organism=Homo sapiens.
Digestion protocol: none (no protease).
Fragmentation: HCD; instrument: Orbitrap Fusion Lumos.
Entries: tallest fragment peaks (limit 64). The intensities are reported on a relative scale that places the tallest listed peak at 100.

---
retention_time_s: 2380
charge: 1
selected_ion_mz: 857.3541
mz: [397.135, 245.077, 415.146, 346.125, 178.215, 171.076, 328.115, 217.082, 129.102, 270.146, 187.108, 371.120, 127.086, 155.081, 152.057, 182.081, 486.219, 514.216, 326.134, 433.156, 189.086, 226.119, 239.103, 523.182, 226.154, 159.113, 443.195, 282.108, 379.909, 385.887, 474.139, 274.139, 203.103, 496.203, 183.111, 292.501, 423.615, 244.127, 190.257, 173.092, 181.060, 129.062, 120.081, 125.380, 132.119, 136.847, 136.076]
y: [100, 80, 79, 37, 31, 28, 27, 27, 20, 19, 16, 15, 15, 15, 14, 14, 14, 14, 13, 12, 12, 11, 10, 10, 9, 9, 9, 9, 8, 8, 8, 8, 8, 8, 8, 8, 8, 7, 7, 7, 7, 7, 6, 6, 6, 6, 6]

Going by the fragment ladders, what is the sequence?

Precursor m/z 857.3541 at 1+ works out to 856.347 Da neutral mass.

Stepping through the y ions from the C-terminus, beginning from water plus a proton (19.018):
y1 182.081: +163.063 = Y
y2 239.103: +57.022 = G
y3 326.134: +87.031 = S
What remains between the final y ion and the whole peptide (MH+)? 531.22 = a gap, not read here

b-ion series, N-terminus onward, starting at 1.007 (a proton):
b2 245.077: +244.070 = a gap that fits D + E, or M(+15.99) + P (order open)
b3 346.125: +101.048 = T
b4 433.156: +87.031 = S

Between the cleavages of b 433.156 and y 326.134, by the precursor mass: 99.07 = V

Combined: [244.070 Da]TSVSGY. These steps give only the mass of each gap.

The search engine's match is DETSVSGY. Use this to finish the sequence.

Gap 244.070 -> DE (244.070)
Its calculated mass is 856.345 Da, and the precursor gives 856.347.

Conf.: confident
Peak annotations:
y1 182.081
y2 239.103
y3 326.134
b2 245.077
b3 346.125
b4 433.156
b4-H2O 415.146
b5-H2O 514.216
a2 217.082
VSG-H2O internal 226.119
VSG internal 244.127
SVS internal 274.139
imm. Y 136.076